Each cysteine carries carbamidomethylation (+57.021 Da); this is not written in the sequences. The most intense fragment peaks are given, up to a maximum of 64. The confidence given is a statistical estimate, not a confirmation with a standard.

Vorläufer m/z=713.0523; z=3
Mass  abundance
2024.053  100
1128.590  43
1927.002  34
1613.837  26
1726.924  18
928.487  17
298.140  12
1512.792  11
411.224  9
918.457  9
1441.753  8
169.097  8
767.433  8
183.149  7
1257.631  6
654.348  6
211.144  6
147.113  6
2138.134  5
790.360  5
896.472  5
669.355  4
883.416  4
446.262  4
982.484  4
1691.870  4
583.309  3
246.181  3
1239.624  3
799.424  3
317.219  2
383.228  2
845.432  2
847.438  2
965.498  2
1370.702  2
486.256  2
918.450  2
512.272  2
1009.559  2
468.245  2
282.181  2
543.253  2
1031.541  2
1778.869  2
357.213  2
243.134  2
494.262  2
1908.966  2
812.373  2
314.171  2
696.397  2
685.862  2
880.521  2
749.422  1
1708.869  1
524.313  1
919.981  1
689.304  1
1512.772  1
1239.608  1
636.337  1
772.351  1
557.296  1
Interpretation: IPAELTAALEPIKDNDEAVK
Estimated confidence: almost certain, 99%
Elemental formula: C94H157N23O33
Precursor error: +1.7 ppm
Matched intensity: 84%
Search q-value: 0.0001
Residues whose order the peaks leave open: D14-D16
Ion assignments: y1 at 147.113; PA internal at 169.097; a2 at 183.149; b2 at 211.144; EL internal at 243.134; y2 at 246.181; b3 at 282.181; PAE internal at 298.140; AEL internal at 314.171; y3 at 317.219; IKD internal at 357.213; a4 at 383.228; b4 at 411.224; y4 at 446.262; PAELT internal at 512.272; b5 at 524.313; PAELTA internal at 583.309; y12^2 at 685.862; b7 at 696.397; b8-H2O at 749.422; b8 at 767.433; y7-H2O at 772.351; y7 at 790.360; b9 at 880.521; y8 at 918.450; y17-NH3^2 at 919.981; y17^2 at 928.487; b10 at 1009.559; y9 at 1031.541; y10 at 1128.590; y11-H2O at 1239.624; y11 at 1257.631; y13 at 1441.753; y14 at 1512.792; y15 at 1613.837; b16 at 1691.870; y16 at 1726.924; y18 at 1927.002; y19 at 2024.053

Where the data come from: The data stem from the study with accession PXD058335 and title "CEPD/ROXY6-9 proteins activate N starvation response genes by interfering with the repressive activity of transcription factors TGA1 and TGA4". The sample was taken from Arabidopsis thaliana. The sample: strain: Col-0; material: root; treatment: biotin 150 µM, 1 h; extract: streptavidin pull-down of biotinylated proteins. Peptides were produced with trypsin as the protease. These spectra were measured on Q Exactive HF. Where isotope peaks gave a fragment's charge, it was converted to its singly charged m/z.